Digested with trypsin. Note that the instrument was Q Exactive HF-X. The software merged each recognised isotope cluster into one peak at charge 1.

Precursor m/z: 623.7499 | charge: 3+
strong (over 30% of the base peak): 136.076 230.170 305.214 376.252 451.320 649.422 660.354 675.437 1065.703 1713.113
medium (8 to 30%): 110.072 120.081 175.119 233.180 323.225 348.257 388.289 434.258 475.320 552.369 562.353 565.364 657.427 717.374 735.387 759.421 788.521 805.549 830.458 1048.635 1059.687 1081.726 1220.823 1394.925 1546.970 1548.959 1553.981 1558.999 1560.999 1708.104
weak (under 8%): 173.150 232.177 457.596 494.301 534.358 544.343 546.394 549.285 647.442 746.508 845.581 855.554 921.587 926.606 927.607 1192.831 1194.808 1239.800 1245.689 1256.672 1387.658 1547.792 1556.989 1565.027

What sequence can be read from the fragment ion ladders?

Converting the precursor at m/z 623.7499 (3+) to neutral mass gives 1868.228 Da.

In the y series, reading runs from the C-terminus and begins at water plus a proton (19.018):
y1 451.320: +432.302 = K(+304.21)
y2 552.369: +101.049 = T
y3 649.422: +97.053 = P
y4 1081.726: +432.304 = K(+304.21)
y5 1194.808: +113.082 = L/I
y7 1394.925: +200.117 = tentatively L/I + S, or T + V, order unknown
Gap between the last y ion and the whole peptide (MH+): 474.31 = tentatively A + V, or G + L/I, after taking off the terminal +304.21, order unknown

b series | from N-terminus | start H+ (1.007):
b1 376.252: +375.245 = A with the terminal +304.21
b2 475.320: +99.068 = V
b3 562.353: +87.033 = S
b4 675.437: +113.084 = L/I
b5 788.521: +113.084 = L/I
b6 1220.823: +432.302 = K(+304.21)
The gap from the last b ion to the whole peptide (MH+, less water) is 630.40, which corresponds to a gap, left open

Peptide matched to the spectrum: [+304.2071]-AVSLLK[+304.2071]PTK[+304.2071], computed mass 1868.228 Da. Caveat: nothing in these steps tells L from I.

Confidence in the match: near certain
Peak assignments: 649.422 y3 | 305.214 cleaved tag | 451.320 y1 | 376.252 b1 | 675.437 b4 | 788.521 b5 | 562.353 b3 | 1220.823 b6 | 475.320 b2 | 1081.726 y4 | 348.257 a1 | 552.369 y2 | 1394.925 y7 | 657.427 b4-H2O | 746.508 SLLK[+304.2071] internal | 1192.831 a6 | 1194.808 y5 | 647.442 a4 | 534.358 a3 | 544.343 b3-H2O